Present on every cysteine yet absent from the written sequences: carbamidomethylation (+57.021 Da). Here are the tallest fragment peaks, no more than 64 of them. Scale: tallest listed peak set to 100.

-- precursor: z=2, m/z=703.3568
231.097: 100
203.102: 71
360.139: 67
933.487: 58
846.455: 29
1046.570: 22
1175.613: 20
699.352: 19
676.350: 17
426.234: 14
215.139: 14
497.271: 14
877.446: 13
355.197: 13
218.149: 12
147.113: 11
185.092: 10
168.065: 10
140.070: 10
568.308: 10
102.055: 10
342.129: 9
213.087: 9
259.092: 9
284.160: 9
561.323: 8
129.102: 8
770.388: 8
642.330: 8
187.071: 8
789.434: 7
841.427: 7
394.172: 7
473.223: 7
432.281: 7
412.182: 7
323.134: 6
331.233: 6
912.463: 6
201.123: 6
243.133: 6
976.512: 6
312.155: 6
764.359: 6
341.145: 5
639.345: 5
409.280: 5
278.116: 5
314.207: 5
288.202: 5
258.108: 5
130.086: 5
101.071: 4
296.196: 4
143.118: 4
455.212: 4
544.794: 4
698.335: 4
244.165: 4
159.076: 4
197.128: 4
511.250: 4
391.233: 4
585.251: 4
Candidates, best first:
- TEELSGLDETIAK - 99%
Modified residues: none; Chemical formula: C59H100N14O25; Bonds covered: 11 of 12; Protein: Myosin-3 (MYH3, P11055); Protein positions: 980-992; Species: Homo sapiens; Residues the ladder does not order: T1-E2
Ions assigned: Imm-E 102.055; y1-H2O 129.102; y1-NH3 130.086; y1 147.113; int(TI-H2O) 197.128; y2-NH3 201.123; a2 203.102; b2-H2O 213.087; int(TI) 215.139; y2 218.149; b2 231.097; int(EL) 243.133; int(EE) 259.092; y3-NH3 314.207; y3 331.233; b3-H2O 342.129; b3 360.139; y4 432.281; b4-H2O 455.212; b4 473.223; y5 561.323; y6 676.350; y7 789.434; y8 846.455; y9 933.487; y10 1046.570; y11 1175.613

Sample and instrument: Source species: Homo sapiens. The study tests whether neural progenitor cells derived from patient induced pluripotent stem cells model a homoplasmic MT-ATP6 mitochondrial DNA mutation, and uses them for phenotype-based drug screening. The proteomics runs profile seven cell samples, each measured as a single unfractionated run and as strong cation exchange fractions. The sample: method: strong cation exchange fractionation; extract: strong cation exchange peptide fraction; fraction: SCX fraction 2. Peptide fragmentation: HCD.